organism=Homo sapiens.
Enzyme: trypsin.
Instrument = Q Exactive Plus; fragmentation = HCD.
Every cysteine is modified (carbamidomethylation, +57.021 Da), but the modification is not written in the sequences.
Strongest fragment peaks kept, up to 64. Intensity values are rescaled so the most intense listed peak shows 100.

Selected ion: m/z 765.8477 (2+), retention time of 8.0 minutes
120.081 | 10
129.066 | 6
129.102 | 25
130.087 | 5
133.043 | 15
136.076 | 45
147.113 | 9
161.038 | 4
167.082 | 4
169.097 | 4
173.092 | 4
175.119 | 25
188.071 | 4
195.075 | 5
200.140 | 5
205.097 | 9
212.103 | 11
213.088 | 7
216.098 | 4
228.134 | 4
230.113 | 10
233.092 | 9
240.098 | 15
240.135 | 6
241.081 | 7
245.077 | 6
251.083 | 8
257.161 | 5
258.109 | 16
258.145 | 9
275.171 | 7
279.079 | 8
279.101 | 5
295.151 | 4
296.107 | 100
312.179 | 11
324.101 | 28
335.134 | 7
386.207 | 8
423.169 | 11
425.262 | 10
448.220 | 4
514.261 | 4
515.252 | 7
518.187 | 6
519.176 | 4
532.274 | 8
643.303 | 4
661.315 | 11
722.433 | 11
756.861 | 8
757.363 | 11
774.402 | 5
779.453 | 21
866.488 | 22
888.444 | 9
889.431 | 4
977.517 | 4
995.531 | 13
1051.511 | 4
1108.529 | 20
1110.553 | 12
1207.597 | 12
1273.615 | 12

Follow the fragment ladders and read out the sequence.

From precursor m/z 765.8477 and charge 2+, the neutral mass comes to 1529.681 Da.

Series: y; read from: C-terminus; start: water plus a proton (19.018):
y1 147.113: +128.095 = K
y2 275.171: +128.058 = Q
y4 532.274: +257.103 = maybe A + W, or C(+57.02) + P, or E + Q; order not shown
y5 661.315: +129.041 = E
y6 774.402: +113.087 = L/I
y7 888.444: +114.042 = N
y8 1051.511: +163.067 = Y
y9 1108.529: +57.018 = G
y10 1207.597: +99.068 = V
Gap from the last y ion to MH+: 323.09 = maybe C(+57.02) + Y; order not shown

The b ions, taken from the N-terminus, build up from a proton (1.007):
b2 324.101: +323.094 = maybe C(+57.02) + Y; order not shown
b3 423.169: +99.068 = V

Reading, N- to C-terminus: [323.094]VGYNLE[257.103]QK (unresolved stretches are given as masses). Each L may be isoleucine.

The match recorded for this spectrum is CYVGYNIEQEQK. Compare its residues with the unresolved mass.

C(cam)Y accounts for the 323.094 gap (calc. 323.094).
QE accounts for the 257.103 gap (calc. 257.101).
Its calculated mass is 1529.682 Da, and the precursor gives 1529.681.

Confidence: almost certain
Fragment assignments:
* 129.102 = y1-H2O
* 130.087 = y1-NH3
* 133.043 = a1
* 136.076 = imm. Y
* 147.113 = y1
* 200.140 = internal NI-CO
* 228.134 = internal NI
* 230.113 = internal EQ-CO
* 240.098 = internal EQ-H2O
* 257.161 = y2-H2O
* 258.109 = internal EQ
* 258.145 = y2-NH3
* 275.171 = y2
* 296.107 = a2
* 324.101 = b2
* 335.134 = internal GYN
* 386.207 = y3-H2O
* 423.169 = b3
* 448.220 = internal GYNI
* 514.261 = y4-H2O
* 515.252 = y4-NH3
* 532.274 = y4
* 643.303 = y5-H2O
* 661.315 = y5
* 774.402 = y6
* 888.444 = y7
* 1051.511 = y8
* 1108.529 = y9
* 1207.597 = y10